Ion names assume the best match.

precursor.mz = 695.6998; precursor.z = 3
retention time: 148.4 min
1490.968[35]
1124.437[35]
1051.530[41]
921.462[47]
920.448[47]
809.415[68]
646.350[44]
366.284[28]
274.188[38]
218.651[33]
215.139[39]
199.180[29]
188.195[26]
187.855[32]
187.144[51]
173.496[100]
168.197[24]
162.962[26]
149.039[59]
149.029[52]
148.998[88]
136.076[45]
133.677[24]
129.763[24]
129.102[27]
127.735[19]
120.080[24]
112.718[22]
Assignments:
  809.415 y7
  921.462 b10
  920.448 y8-H2O
  136.076 Imm-Y
  646.350 y6
  1051.530 y9
  274.188 y2
ID: GPDGLVPGDLILEYGSLDVR [strong, 90%]
Molecular formula: C93H149N23O31
Bonds covered: 5 of 19
From protein: Disks large homolog 5 (DLG5, Q8TDM6)
Residues: 1537-1556
Organism: Homo sapiens
Observed mass: 2084.078 Da
Order not shown by the fragments: G1-L10, L12-E13, G15-D18, V19-R20

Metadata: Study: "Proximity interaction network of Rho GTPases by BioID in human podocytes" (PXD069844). Origin (species): Homo sapiens. Recorded for this sample: material: immortalized podocytes, streptavidin pulldown. Proteolytic enzyme: trypsin. Data were collected on Orbitrap Fusion.